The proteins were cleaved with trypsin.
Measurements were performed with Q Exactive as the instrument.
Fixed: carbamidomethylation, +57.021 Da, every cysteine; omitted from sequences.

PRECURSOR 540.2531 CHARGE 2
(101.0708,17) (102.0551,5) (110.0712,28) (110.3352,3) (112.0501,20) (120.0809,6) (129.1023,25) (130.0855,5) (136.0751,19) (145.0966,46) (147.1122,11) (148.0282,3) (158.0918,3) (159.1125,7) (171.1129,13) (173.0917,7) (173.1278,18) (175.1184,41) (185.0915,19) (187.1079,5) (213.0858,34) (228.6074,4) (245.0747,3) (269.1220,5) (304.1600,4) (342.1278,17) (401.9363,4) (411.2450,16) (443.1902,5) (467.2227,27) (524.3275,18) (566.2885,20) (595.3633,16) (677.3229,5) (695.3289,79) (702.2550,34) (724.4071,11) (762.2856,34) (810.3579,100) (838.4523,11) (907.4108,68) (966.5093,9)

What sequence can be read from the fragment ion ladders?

The precursor m/z of 540.2531 at charge 2+ translates to a neutral mass of 1078.492 Da.

y ions in order from the C-terminus, measured from water plus a proton (19.018):
y1 175.1184: +156.1006 = R
y2 304.1600: +129.0416 = E
y3 467.2227: +163.0627 = Y
y4 566.2885: +99.0658 = V
y5 695.3289: +129.0404 = E
y6 810.3579: +115.0290 = D
y7 907.4108: +97.0529 = P
Between the last y ion and the whole peptide (MH+): 172.09 = a gap that fits A + T (order open)

Together the steps give <172.09>PDEVYER, with each open stretch written as its mass.

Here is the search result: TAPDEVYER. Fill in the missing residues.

TA weighs 172.085, for the gap of 172.09.
Peptide mass: 1078.493 Da (calculated).

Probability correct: 0.99
Fragment ions:
  102.0551 imm E
  136.0751 imm Y
  145.0966 a2+
  158.0918 y1-NH3+
  173.0917 b2+
  175.1184 y1+
  185.0915 internal-PD-CO
  213.0858 internal-PD
  245.0747 internal-DE
  304.1600 y2+
  342.1278 internal-PDE
  467.2227 y3+
  566.2885 y4+
  677.3229 y5-H2O+
  695.3289 y5+
  810.3579 y6+
  907.4108 y7+
Likely also present: LGANEAIHVR/2 at m/z 540.30, with b2+ 171.1129, y3+ 411.2450, y4+ 524.3275, y5+ 595.3633, y6+ 724.4071, y7+ 838.4523, y9+ 966.5093